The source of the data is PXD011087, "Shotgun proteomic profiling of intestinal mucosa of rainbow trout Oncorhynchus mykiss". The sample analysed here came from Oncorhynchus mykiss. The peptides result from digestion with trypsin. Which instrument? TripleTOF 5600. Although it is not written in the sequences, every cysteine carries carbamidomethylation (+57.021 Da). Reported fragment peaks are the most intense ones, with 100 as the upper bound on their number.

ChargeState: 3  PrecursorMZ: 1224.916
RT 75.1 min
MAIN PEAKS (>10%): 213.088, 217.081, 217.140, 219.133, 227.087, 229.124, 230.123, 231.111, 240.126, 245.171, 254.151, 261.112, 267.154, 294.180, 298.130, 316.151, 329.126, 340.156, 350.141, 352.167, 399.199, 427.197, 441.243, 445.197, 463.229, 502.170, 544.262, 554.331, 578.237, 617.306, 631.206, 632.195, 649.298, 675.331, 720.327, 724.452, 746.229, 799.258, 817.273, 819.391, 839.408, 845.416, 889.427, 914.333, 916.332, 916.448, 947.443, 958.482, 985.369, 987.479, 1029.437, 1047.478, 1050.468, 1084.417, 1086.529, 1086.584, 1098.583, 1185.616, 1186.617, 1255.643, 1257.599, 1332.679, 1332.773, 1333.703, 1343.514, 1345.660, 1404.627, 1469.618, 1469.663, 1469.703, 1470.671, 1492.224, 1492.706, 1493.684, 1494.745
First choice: DISEVFPGIPDHLDAAVVCPAPDCEEDAVIFFK - strong, 90%
Mods: only the fixed ones
Elemental formula: C165H246N38O53S2
Bonds covered: 13 of 32
Ions assigned:
445.197 b4
294.180 y2
316.151 b3
441.243 y3
1470.671 y12 M+1
1257.599 y10
819.391 y14²⁺
746.229 PDCEED internal
631.206 PDCEE internal
329.126 CPA internal
649.298 PDHLDA internal
544.262 b5
463.229 IPDH internal
1469.663 y12
958.482 b9
554.331 y4
724.452 y6
617.306 PGIPDH internal
839.408 b16²⁺
845.416 b8